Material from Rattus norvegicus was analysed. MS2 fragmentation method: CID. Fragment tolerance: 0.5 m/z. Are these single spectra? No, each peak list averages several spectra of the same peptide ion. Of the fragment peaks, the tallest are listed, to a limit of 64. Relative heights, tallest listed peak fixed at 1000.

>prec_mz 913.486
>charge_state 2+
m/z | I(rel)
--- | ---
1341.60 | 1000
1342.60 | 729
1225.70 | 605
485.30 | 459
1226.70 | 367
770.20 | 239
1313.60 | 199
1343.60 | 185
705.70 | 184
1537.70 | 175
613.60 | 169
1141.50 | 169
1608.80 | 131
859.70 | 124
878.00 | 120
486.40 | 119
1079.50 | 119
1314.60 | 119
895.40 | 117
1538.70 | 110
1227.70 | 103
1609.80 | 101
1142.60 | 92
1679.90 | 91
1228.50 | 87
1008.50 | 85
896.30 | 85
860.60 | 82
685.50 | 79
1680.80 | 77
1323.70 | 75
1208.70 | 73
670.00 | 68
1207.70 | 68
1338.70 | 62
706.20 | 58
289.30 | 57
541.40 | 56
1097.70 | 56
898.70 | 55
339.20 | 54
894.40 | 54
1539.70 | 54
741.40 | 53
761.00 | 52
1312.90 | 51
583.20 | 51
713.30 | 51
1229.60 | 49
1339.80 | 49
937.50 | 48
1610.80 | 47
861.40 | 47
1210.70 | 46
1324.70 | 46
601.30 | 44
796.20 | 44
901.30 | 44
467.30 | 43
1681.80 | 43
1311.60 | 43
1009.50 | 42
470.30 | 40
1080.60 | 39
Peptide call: SAEEALPGRTESIPVAAK
Assignment confidence: almost certain, 99%
Formula: C78H132N22O28
Calculated mass: 1824.9581 Da
Bonds covered: 9 of 17
Organism: Rattus norvegicus
Residues whose order the peaks leave open: S1-E3, P7-E11, S12-I13, P14-V15
Peak identities: b13 at 1341.60, b13 iso1 at 1342.60, y12 at 1225.70, y5 at 485.30, y12 iso1 at 1226.70, y15^2+ at 770.20, a13 at 1313.60, y14^2+ at 705.70, b15 at 1537.70, y12^2+ at 613.60, b11 at 1141.50, b16 at 1608.80, y5 iso1 at 486.40, b15 iso1 at 1538.70, b16 iso1 at 1609.80, b11 iso1 at 1142.60, b17 at 1679.90, y7 at 685.50, b17 iso1 at 1680.80, b13-H2O at 1323.70, y12-NH3 at 1208.70, y13^2+ at 670.00, y12-H2O at 1207.70, y13 at 1338.70, y3 at 289.30, b9-NH3 at 894.40, b6-H2O at 583.20, y13 iso1 at 1339.80, b6 at 601.30, y5-H2O at 467.30